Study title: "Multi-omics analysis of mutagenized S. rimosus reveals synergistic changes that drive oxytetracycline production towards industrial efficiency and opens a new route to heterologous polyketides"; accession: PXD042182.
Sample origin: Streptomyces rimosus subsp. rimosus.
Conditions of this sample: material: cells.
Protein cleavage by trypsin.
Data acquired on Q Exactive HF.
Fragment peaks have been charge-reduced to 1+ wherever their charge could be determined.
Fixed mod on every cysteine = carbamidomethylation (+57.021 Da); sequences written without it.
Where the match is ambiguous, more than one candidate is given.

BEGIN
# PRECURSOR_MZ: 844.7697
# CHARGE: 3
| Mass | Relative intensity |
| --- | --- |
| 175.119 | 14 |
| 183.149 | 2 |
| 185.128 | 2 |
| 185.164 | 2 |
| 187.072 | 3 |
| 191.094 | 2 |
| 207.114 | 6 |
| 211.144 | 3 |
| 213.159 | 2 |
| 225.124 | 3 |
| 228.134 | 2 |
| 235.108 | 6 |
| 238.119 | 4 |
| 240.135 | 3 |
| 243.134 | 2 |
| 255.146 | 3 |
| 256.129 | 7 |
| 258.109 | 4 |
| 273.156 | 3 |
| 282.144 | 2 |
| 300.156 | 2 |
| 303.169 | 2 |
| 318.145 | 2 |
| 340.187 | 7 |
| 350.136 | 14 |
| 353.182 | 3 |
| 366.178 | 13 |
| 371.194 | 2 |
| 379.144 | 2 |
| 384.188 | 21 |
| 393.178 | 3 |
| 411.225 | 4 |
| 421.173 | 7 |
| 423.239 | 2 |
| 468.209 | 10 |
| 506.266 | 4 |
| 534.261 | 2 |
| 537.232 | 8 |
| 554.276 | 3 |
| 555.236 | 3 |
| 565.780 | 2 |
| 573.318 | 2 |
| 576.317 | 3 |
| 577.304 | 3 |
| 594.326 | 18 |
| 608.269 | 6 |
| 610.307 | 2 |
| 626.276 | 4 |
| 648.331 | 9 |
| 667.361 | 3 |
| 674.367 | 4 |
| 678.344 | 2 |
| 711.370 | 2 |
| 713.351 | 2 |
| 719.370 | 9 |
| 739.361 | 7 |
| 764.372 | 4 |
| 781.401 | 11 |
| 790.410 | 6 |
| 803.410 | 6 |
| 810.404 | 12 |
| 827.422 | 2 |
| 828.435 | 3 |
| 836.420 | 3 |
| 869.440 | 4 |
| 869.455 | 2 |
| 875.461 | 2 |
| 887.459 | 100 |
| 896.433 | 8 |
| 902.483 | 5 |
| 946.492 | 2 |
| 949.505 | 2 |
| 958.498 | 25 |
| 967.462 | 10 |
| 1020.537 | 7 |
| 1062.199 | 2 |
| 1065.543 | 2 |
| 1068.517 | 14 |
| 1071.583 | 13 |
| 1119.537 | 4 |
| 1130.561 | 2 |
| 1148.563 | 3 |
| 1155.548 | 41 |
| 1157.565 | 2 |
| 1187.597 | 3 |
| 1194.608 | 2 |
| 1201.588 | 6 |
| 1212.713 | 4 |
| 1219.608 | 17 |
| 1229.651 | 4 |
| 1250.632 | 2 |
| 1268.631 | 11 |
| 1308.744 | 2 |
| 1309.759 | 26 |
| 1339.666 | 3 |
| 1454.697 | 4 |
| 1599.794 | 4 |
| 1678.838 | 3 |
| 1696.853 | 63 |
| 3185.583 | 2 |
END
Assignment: (ac)-SIPASQPLPPSADSALAPAAGTVTDR (prob. 0.98)
Formula: C109H178N30O39
Calculated monoisotopic mass: 2531.2867 Da
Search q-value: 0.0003
Protein: carbonic anhydrase (mtcA1, A0ABY3Z9C0)
Protein positions: 2-27
Taxon: Streptomyces rimosus
Order not shown by the fragments: S1-I2, S5-L8, P10-D13, S14-A15, G21-D25
Fragment assignments: 887.459 is y9, 1696.853 is y18, 958.498 is y10, 384.188 is internal PASQ, 594.326 is internal PASQPL, 175.119 is y1, 1071.583 is y11, 468.209 is internal PPSAD, 648.331 is y6, 719.370 is y7, 340.187 is b3, 256.129 is internal PAS, 790.410 is y8, 1599.794 is y17, 411.225 is b4, 238.119 is internal PAS-H2O, 1229.651 is y13, 1678.838 is y18-H2O, 240.135 is internal APA, 225.124 is b2-H2O, 353.182 is internal PPSA, 243.134 is b2, 282.144 is internal PPS, 869.455 is y9-H2O